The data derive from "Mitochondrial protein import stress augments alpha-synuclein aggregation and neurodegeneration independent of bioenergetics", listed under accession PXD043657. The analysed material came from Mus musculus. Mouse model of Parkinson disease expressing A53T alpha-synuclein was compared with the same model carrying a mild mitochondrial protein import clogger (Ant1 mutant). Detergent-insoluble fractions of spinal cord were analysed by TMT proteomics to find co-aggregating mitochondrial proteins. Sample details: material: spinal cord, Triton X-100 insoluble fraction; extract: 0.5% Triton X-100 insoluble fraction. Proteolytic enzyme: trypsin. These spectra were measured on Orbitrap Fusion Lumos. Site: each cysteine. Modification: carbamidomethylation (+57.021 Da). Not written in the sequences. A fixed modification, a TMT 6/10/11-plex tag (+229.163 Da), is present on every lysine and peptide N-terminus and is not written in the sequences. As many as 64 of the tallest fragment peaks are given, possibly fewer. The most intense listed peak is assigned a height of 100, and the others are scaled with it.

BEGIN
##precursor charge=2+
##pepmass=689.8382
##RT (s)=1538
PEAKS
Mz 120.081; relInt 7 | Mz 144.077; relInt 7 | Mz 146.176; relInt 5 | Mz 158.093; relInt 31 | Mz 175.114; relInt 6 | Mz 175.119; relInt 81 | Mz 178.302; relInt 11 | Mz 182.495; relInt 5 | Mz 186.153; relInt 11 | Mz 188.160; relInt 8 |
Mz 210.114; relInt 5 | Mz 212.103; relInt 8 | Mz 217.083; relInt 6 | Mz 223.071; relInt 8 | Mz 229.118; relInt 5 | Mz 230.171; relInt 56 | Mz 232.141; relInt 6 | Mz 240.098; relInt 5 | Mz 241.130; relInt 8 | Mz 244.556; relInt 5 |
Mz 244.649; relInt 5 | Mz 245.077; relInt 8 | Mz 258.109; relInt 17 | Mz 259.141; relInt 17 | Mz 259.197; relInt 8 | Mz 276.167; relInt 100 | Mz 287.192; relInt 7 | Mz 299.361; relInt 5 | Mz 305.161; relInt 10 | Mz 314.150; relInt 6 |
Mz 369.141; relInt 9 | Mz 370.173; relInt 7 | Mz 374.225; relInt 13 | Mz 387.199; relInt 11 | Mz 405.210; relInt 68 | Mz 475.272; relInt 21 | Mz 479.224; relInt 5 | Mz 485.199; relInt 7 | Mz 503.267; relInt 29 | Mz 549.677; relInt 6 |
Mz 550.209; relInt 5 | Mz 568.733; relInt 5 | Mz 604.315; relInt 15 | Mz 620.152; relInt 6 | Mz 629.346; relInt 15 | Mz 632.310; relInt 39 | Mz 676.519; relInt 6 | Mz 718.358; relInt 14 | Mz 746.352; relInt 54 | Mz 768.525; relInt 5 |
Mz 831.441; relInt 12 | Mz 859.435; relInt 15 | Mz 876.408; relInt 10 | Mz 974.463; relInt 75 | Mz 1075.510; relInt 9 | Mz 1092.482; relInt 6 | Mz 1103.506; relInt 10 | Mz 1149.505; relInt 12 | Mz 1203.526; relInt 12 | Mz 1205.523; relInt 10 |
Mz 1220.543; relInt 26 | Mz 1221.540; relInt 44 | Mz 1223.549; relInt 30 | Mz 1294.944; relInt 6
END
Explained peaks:
- y1 +R, 175.119
- y2 +T, 276.167
- y3 +E, 405.210
- y7, 876.408
- y9 +SE, 1092.482
- b1 +G, 287.192
- b2 +S, 374.225
- b3 +E, 503.267
- b4 +E, 632.310
- b5 +N, 746.352
- b6 +L, 859.435
- b7 +D, 974.463
- b8 +E, 1103.506
- y1-NH3, 158.093
- y2-NH3, 259.141
- y3-H2O, 387.199
- a1, 259.197
- a3, 475.272
- a4, 604.315
- a5, 718.358
- a6, 831.441
- a8, 1075.510
- int. SE, 217.083
- int. LD, 229.118
- int. DE, 245.077
- tag ion, 230.171
Sequences that fit:
* GSEENLDETR (high, 99%)
Modified residues: only the fixed ones
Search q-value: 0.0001
From protein: Alpha-adducin (Add1, Q9QYC0)
Residues: 585-594
Taxon: Mus musculus
Neutral mass: 1377.662 Da